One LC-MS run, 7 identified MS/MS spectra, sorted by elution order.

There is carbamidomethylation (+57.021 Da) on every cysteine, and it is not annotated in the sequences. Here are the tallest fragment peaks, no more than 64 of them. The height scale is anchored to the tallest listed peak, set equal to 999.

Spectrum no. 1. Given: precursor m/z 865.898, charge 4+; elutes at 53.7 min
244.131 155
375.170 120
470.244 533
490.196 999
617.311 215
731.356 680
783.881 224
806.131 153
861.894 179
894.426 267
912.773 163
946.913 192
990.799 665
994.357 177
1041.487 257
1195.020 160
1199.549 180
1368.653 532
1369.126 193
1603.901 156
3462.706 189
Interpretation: DMKDPHPLHSSIAHPHQESDGTFYNFGHTR isolated at M+2 [0.90]
Modified residues: none | Monoisotopic mass: 3457.5647 Da | Order not fixed by the main ion series: D1-K3, P5-H14, P15-D20, G21-T22, G27-R30
Fragment ions:
244.131 155 = int(KD)
375.170 120 = b3
470.244 533 = y4
490.196 999 = b4
617.311 215 = y5
731.356 680 = y6
783.881 224 = b14^2+
806.131 153 = ?
861.894 179 = ?
894.426 267 = y7
912.773 163 = ?
946.913 192 = y16^2+
990.799 665 = ?
994.357 177 = ?
1041.487 257 = y8
1195.020 160 = ?
1199.549 180 = y10
1368.653 532 = ?
1369.126 193 = ?
1603.901 156 = ?
3462.706 189 = ?

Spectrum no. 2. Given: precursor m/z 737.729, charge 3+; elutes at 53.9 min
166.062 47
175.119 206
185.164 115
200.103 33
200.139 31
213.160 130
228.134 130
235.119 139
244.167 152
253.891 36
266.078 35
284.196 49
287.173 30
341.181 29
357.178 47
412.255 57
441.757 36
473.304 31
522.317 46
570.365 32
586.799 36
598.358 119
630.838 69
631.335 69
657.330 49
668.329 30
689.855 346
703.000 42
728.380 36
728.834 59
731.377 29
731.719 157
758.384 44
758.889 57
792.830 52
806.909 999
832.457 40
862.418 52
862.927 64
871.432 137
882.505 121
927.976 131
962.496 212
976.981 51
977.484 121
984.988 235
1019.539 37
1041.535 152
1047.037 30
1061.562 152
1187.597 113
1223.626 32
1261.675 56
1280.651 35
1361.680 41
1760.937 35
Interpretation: KLNLEPHPYGGYYRPLHR isolated at M+1 [0.99]
Modified residues: none | Monoisotopic mass: 2209.1545 Da | Order not fixed by the main ion series: P8-G10, G11-R14, P15-H17
Fragment ions:
166.062 47 = ?
175.119 206 = y1
185.164 115 = ?
200.103 33 = ?
200.139 31 = int(LN-28)
213.160 130 = ?
228.134 130 = int(LN)
235.119 139 = int(PH)
244.167 152 = ?
253.891 36 = ?
266.078 35 = ?
284.196 49 = ?
287.173 30 = ?
341.181 29 = ?
357.178 47 = int(NLE)
412.255 57 = ?
441.757 36 = ?
473.304 31 = ?
522.317 46 = y4
570.365 32 = a5
586.799 36 = ?
598.358 119 = b5
630.838 69 = ?
631.335 69 = ?
657.330 49 = ?
668.329 30 = ?
689.855 346 = y11^2+
703.000 42 = ?
728.380 36 = ?
728.834 59 = ?
731.377 29 = ?
731.719 157 = p-17^3+
758.384 44 = y12^2+
758.889 57 = y12^2+ iso1
792.830 52 = ?
806.909 999 = y13^2+
832.457 40 = ?
862.418 52 = y14-18^2+
862.927 64 = y14-17^2+
871.432 137 = y14^2+
882.505 121 = ?
927.976 131 = y15^2+
962.496 212 = ?
976.981 51 = ?
977.484 121 = ?
984.988 235 = y16^2+
1019.539 37 = ?
1041.535 152 = y17^2+
1047.037 30 = ?
1061.562 152 = y8
1187.597 113 = ?
1223.626 32 = ?
1261.675 56 = ?
1280.651 35 = ?
1361.680 41 = y11-17
1760.937 35 = ?

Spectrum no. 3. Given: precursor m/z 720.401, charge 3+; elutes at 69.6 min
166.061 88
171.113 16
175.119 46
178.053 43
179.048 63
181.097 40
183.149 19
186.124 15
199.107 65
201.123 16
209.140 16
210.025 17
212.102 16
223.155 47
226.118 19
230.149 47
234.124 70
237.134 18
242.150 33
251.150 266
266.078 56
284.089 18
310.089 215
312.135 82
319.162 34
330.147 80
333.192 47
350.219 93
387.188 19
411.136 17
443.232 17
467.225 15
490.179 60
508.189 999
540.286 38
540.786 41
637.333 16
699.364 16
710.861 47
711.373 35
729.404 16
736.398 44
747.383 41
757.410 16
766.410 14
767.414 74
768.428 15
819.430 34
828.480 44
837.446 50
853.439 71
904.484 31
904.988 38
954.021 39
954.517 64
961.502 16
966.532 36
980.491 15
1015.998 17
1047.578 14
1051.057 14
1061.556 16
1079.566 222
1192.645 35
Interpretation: IHVTADVTKIPTNPHTVWK isolated at M+2 [0.99]
Modified residues: none | Monoisotopic mass: 2156.1742 Da | Order not fixed by the main ion series: I1-H2, T4-D6, P11-N13, P14-V17, W18-K19
Fragment ions:
166.061 88 = ?
171.113 16 = ?
175.119 46 = ?
178.053 43 = ?
179.048 63 = ?
181.097 40 = ?
183.149 19 = ?
186.124 15 = ?
199.107 65 = ?
201.123 16 = ?
209.140 16 = ?
210.025 17 = ?
212.102 16 = ?
223.155 47 = a2
226.118 19 = ?
230.149 47 = ?
234.124 70 = ?
237.134 18 = ?
242.150 33 = ?
251.150 266 = b2
266.078 56 = ?
284.089 18 = ?
310.089 215 = ?
312.135 82 = ?
319.162 34 = ?
330.147 80 = ?
333.192 47 = y2
350.219 93 = b3
387.188 19 = int(VTAD)
411.136 17 = ?
443.232 17 = ?
467.225 15 = ?
490.179 60 = ?
508.189 999 = ?
540.286 38 = y9^2+
540.786 41 = y9^2+ iso1
637.333 16 = b6
699.364 16 = ?
710.861 47 = ?
711.373 35 = ?
729.404 16 = ?
736.398 44 = b7
747.383 41 = ?
757.410 16 = ?
766.410 14 = ?
767.414 74 = y6
768.428 15 = ?
819.430 34 = b8-18
828.480 44 = ?
837.446 50 = b8
853.439 71 = ?
904.484 31 = y16^2+
904.988 38 = y16^2+ iso1
954.021 39 = y17^2+
954.517 64 = y17^2+ iso1
961.502 16 = ?
966.532 36 = ?
980.491 15 = ?
1015.998 17 = ?
1047.578 14 = ?
1051.057 14 = ?
1061.556 16 = y9-18
1079.566 222 = y9
1192.645 35 = y10

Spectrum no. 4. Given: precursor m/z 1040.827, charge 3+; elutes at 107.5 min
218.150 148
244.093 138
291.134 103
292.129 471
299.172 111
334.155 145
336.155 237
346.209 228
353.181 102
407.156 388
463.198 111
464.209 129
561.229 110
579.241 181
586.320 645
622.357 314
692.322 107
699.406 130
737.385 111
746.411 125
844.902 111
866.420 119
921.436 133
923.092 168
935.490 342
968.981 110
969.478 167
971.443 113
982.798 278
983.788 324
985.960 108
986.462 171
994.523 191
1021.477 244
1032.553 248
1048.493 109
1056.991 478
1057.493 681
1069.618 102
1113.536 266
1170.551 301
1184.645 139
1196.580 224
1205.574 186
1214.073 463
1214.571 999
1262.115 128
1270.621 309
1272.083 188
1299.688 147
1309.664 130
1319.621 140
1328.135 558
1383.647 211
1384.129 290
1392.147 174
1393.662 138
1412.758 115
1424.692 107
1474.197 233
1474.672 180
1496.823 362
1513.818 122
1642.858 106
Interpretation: TAYQDLSNLAAECEKDLSDKEDYIQAK isolated at M+2 [0.99]
Modified residues: only the fixed ones | Monoisotopic mass: 3117.4448 Da | Order not fixed by the main ion series: T1-A2, C13-K15, S18-D19, Y23-I24, A26-K27
Fragment ions:
218.150 148 = y2
244.093 138 = int(QD)
291.134 103 = ?
292.129 471 = int(YQ)
299.172 111 = int(NLA)
334.155 145 = ?
336.155 237 = b3
346.209 228 = y3
353.181 102 = ?
407.156 388 = int(YQD)
463.198 111 = ?
464.209 129 = b4
561.229 110 = b5-18
579.241 181 = b5
586.320 645 = ?
622.357 314 = y5
692.322 107 = b6
699.406 130 = ?
737.385 111 = y6
746.411 125 = ?
844.902 111 = ?
866.420 119 = y7
921.436 133 = y15^2+
923.092 168 = ?
935.490 342 = ?
968.981 110 = ?
969.478 167 = ?
971.443 113 = ?
982.798 278 = y25^3+
983.788 324 = ?
985.960 108 = y16^2+
986.462 171 = y16^2+ iso1
994.523 191 = y8
1021.477 244 = y17^2+
1032.553 248 = ?
1048.493 109 = y18-17^2+
1056.991 478 = y18^2+
1057.493 681 = y18^2+ iso1
1069.618 102 = ?
1113.536 266 = y19^2+
1170.551 301 = y20^2+
1184.645 139 = ?
1196.580 224 = y10
1205.574 186 = y21-17^2+
1214.073 463 = y21^2+
1214.571 999 = y21^2+ iso1
1262.115 128 = y22-17^2+
1270.621 309 = y22^2+
1272.083 188 = ?
1299.688 147 = ?
1309.664 130 = y11
1319.621 140 = y23-17^2+
1328.135 558 = y23^2+
1383.647 211 = y24-17^2+
1384.129 290 = ?
1392.147 174 = y24^2+
1393.662 138 = ?
1412.758 115 = ?
1424.692 107 = y12
1474.197 233 = ?
1474.672 180 = ?
1496.823 362 = ?
1513.818 122 = ?
1642.858 106 = ?

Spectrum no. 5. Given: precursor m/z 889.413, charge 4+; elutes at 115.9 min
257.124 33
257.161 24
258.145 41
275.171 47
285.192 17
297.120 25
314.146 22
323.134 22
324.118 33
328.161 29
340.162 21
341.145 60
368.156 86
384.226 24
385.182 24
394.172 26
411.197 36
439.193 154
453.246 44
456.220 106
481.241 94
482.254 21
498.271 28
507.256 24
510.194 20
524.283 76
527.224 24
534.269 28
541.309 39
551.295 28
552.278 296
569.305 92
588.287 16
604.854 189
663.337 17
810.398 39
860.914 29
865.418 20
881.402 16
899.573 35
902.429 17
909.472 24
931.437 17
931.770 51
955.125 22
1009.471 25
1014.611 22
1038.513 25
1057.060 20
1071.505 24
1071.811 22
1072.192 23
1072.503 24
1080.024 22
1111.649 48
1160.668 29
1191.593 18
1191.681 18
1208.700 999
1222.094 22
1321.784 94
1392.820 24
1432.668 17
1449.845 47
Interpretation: NPEWYASMMNGLNNEQKQELHEVFTTADQK isolated at M+2 [0.85] / something else [0.15]
Modified residues: none | Monoisotopic mass: 3551.6086 Da | Order not fixed by the main ion series: N1-E3, N10-L12, N13-L20, T25-D28, Q29-K30
Fragment ions:
257.124 33 = ?
257.161 24 = y2-18
258.145 41 = y2-17
275.171 47 = y2
285.192 17 = ?
297.120 25 = ?
314.146 22 = ?
323.134 22 = b3-18
324.118 33 = b3-17
328.161 29 = ?
340.162 21 = ?
341.145 60 = b3
368.156 86 = ?
384.226 24 = ?
385.182 24 = ?
394.172 26 = ?
411.197 36 = ?
439.193 154 = ?
453.246 44 = ?
456.220 106 = ?
481.241 94 = ?
482.254 21 = ?
498.271 28 = ?
507.256 24 = ?
510.194 20 = b4-17
524.283 76 = ?
527.224 24 = b4
534.269 28 = ?
541.309 39 = ?
551.295 28 = ?
552.278 296 = ?
569.305 92 = ?
588.287 16 = y10^2+
604.854 189 = ?
663.337 17 = y6
810.398 39 = y7
860.914 29 = ?
865.418 20 = ?
881.402 16 = ?
899.573 35 = ?
902.429 17 = y23^3+
909.472 24 = y8
931.437 17 = y24^3+
931.770 51 = y24^3+ iso1
955.125 22 = y25^3+
1009.471 25 = y26^3+
1014.611 22 = ?
1038.513 25 = y9
1057.060 20 = ?
1071.505 24 = y27^3+
1071.811 22 = ?
1072.192 23 = ?
1072.503 24 = ?
1080.024 22 = y18^2+
1111.649 48 = ?
1160.668 29 = ?
1191.593 18 = ?
1191.681 18 = ?
1208.700 999 = ?
1222.094 22 = y21^2+
1321.784 94 = ?
1392.820 24 = ?
1432.668 17 = ?
1449.845 47 = ?

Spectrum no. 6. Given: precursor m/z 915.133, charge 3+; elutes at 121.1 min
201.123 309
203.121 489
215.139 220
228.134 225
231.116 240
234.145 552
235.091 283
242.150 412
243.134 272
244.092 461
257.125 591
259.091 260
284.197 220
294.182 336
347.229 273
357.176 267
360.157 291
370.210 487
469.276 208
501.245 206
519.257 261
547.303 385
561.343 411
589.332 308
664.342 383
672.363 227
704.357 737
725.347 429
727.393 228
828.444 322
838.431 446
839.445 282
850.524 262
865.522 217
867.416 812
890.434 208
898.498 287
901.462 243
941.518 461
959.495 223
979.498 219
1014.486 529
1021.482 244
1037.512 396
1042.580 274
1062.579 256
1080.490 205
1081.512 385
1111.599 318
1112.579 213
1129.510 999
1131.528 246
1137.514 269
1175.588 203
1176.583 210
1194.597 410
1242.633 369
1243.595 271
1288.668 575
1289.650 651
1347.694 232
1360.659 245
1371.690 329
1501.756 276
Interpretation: KLENLETLTSLEELDFYDNQISK isolated at M+1 [0.99]
Modified residues: none | Monoisotopic mass: 2741.3647 Da | Order not fixed by the main ion series: K1-E6, S10-L14, N19-Q20, S22-K23
Fragment ions:
201.123 309 = ?
203.121 489 = ?
215.139 220 = ?
228.134 225 = ?
231.116 240 = ?
234.145 552 = y2
235.091 283 = ?
242.150 412 = ?
243.134 272 = ?
244.092 461 = ?
257.125 591 = ?
259.091 260 = ?
284.197 220 = ?
294.182 336 = ?
347.229 273 = y3
357.176 267 = int(LEN)
360.157 291 = ?
370.210 487 = ?
469.276 208 = ?
501.245 206 = ?
519.257 261 = ?
547.303 385 = ?
561.343 411 = ?
589.332 308 = y5
664.342 383 = ?
672.363 227 = ?
704.357 737 = y6
725.347 429 = ?
727.393 228 = b6
828.444 322 = b7
838.431 446 = ?
839.445 282 = ?
850.524 262 = ?
865.522 217 = ?
867.416 812 = y7
890.434 208 = ?
898.498 287 = ?
901.462 243 = ?
941.518 461 = b8
959.495 223 = ?
979.498 219 = ?
1014.486 529 = y8
1021.482 244 = ?
1037.512 396 = ?
1042.580 274 = b9
1062.579 256 = ?
1080.490 205 = ?
1081.512 385 = ?
1111.599 318 = b10-18
1112.579 213 = b10-17
1129.510 999 = y9
1131.528 246 = ?
1137.514 269 = ?
1175.588 203 = ?
1176.583 210 = ?
1194.597 410 = ?
1242.633 369 = ?
1243.595 271 = ?
1288.668 575 = ?
1289.650 651 = b22-18^2+
1347.694 232 = ?
1360.659 245 = ?
1371.690 329 = p^2+
1501.756 276 = ?

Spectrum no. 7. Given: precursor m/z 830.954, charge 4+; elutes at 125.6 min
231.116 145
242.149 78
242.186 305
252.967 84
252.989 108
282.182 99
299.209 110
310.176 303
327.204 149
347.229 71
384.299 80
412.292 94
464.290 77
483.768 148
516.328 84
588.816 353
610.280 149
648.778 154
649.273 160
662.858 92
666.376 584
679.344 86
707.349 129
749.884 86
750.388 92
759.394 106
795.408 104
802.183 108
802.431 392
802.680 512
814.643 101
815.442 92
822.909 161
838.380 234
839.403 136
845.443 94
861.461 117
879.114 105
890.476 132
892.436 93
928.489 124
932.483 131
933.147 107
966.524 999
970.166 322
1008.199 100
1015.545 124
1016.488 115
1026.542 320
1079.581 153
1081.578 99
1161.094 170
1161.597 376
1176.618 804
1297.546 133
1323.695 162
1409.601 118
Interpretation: IKGILDVMKPCQDVLSVVFPIKLDNGEYK isolated at M+2 [0.90]
Modified residues: only the fixed ones | Monoisotopic mass: 3317.7767 Da | Order not fixed by the main ion series: L5-K9, P10-D13, L15-V18, I21-K22, L23-D24, N25-E27, Y28-K29
Fragment ions:
231.116 145 = ?
242.149 78 = ?
242.186 305 = b2
252.967 84 = ?
252.989 108 = ?
282.182 99 = b3-17
299.209 110 = b3
310.176 303 = y2
327.204 149 = ?
347.229 71 = ?
384.299 80 = a4
412.292 94 = b4
464.290 77 = ?
483.768 148 = ?
516.328 84 = ?
588.816 353 = y10^2+
610.280 149 = y5
648.778 154 = ?
649.273 160 = ?
662.858 92 = ?
666.376 584 = ?
679.344 86 = ?
707.349 129 = ?
749.884 86 = b13^2+
750.388 92 = b13^2+ iso1
759.394 106 = ?
795.408 104 = ?
802.183 108 = y28^4+
802.431 392 = y28^4+ iso1
802.680 512 = y28^4+ iso2
814.643 101 = ?
815.442 92 = ?
822.909 161 = ?
838.380 234 = y7
839.403 136 = ?
845.443 94 = ?
861.461 117 = y15^2+
879.114 105 = ?
890.476 132 = b16-18^2+
892.436 93 = ?
928.489 124 = ?
932.483 131 = ?
933.147 107 = ?
966.524 999 = ?
970.166 322 = ?
1008.199 100 = ?
1015.545 124 = ?
1016.488 115 = ?
1026.542 320 = y27^3+
1079.581 153 = y9
1081.578 99 = ?
1161.094 170 = y20^2+
1161.597 376 = y20^2+ iso1
1176.618 804 = y10
1297.546 133 = ?
1323.695 162 = y11
1409.601 118 = ?

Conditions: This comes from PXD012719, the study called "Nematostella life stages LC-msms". The sample comes from Nematostella vectensis. Protein digestion was performed with trypsin. Fragmentation: HCD; instrument: Q Exactive.